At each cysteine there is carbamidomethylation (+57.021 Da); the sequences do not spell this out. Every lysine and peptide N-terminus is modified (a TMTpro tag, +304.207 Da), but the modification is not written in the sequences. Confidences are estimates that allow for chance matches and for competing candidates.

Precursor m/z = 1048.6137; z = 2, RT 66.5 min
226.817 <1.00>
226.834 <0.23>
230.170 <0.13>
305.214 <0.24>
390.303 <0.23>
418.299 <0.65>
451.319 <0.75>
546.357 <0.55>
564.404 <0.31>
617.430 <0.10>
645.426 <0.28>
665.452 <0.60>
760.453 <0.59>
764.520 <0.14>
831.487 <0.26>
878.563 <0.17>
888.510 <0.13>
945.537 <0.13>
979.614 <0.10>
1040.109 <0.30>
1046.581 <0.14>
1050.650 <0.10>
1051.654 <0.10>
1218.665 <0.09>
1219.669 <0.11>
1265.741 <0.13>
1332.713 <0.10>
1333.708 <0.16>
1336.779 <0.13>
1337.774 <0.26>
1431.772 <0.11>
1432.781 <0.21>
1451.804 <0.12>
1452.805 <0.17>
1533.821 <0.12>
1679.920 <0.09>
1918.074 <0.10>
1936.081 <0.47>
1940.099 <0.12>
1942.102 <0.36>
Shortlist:
1. LQVDAGGTATNVTLK, 99%
Modifications: only the fixed ones
Formula: C79[13C]14H160N20[15N]4O29
Theoretical neutral mass: 2095.2134 Da
Precursor mass error: -0.3 ppm
Backbone bonds with an ion: 14 of 14
Peak labels: 305.214 tag ion, 390.303 a1, 418.299 b1, 451.319 y1, 546.357 b2, 564.404 y2, 617.430 a3, 645.426 b3, 665.452 y3, 760.453 b4, 764.520 y4, 831.487 b5, 878.563 y5, 888.510 b6, 945.537 b7, 979.614 y6, 1040.109 precursor-17(2+), 1046.581 b8, 1050.650 y7, 1051.654 y7+i, 1218.665 b10, 1219.669 b10+i, 1265.741 y10, 1332.713 b11, 1333.708 b11+i, 1336.779 y11, 1431.772 b12, 1451.804 y12, 1452.805 y12+i

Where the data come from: The proteins underwent trypsin digestion. Instrument for these spectra: Orbitrap Fusion Lumos.